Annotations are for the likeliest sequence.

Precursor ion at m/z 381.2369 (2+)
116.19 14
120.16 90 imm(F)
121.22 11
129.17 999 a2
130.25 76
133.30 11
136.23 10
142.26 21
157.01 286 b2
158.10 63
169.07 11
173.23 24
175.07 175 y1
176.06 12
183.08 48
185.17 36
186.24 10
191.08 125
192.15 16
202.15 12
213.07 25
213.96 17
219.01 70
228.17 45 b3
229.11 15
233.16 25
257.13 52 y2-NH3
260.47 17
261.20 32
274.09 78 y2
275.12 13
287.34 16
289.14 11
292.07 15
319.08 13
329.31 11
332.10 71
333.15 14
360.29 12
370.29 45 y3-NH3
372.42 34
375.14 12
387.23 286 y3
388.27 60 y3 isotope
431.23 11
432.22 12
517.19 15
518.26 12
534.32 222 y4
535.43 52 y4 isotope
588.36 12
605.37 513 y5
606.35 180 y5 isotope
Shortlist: {"GVAFLVR": 0.99}
Modifications: none | Molecular formula: C36H60N10O8 | Theoretical neutral mass: 760.4596 Da | Mass error: -0.4 ppm | Matched intensity: 76% | Backbone bonds with an ion: 5 of 6 | Precursor neutral mass: 760.459 Da | Residues whose order the peaks leave open: G1-V2

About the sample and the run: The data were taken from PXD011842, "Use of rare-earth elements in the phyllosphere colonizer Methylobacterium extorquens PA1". The sample analysed here came from Methylorubrum extorquens PA1. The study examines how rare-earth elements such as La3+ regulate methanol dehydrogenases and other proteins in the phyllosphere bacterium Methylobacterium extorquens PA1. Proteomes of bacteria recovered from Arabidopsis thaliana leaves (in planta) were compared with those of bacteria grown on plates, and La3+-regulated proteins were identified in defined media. Sample conditions: strain: PA1; material: bacterial cells. Digestion was done with trypsin. The instrument was Orbitrap Fusion, and the fragmentation method was HCD. Fragment masses are of low resolution, good to about 0.5 m/z.